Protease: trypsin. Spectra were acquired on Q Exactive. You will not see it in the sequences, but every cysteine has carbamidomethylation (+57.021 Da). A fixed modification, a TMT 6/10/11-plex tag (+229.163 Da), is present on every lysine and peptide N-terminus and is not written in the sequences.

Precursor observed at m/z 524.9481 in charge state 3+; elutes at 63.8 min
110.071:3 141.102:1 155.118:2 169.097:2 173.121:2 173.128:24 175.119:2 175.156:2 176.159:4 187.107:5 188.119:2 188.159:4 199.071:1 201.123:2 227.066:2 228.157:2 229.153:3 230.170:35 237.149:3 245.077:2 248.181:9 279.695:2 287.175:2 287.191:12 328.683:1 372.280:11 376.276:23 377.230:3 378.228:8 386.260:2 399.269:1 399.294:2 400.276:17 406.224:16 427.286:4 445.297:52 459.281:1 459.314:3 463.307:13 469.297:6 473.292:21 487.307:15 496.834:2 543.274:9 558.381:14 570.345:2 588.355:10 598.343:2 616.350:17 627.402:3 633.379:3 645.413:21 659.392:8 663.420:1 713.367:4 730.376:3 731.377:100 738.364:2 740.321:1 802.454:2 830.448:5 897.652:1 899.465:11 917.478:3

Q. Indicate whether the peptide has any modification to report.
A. Yes. Modification list: phosphorylation on S9.

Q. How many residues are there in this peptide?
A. A total of 10 residues.

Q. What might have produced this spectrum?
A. GLSEDVSIS[+79.9663]K
Confidence: near certain, 99%

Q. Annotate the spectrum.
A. 731.377 b(5); 445.297 y(2)-H3PO4; 230.170 intact tag; 173.128 int(LS-CO); 376.276 y(1); 645.413 y(4)-H3PO4; 616.350 b(4); 400.276 b(2); 487.307 b(3); 558.381 y(3)-H3PO4; 287.191 b(1); 372.280 a(2); 899.465 b(7)-H2O; 588.355 a(4); 543.274 y(2); 469.297 b(3)-H2O; 830.448 b(6); 187.107 int(VS); 713.367 b(5)-H2O; 459.314 a(3); 917.478 b(7); 201.123 int(LS); 169.097 int(VS-H2O); 802.454 a(6); 245.077 int(ED); 279.695 y(3)-H3PO4++; 598.343 b(4)-H2O; 227.066 int(ED-H2O); 328.683 y(3)++

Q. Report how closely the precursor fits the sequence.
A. Calc. m/z 524.9477, error +0.7 ppm.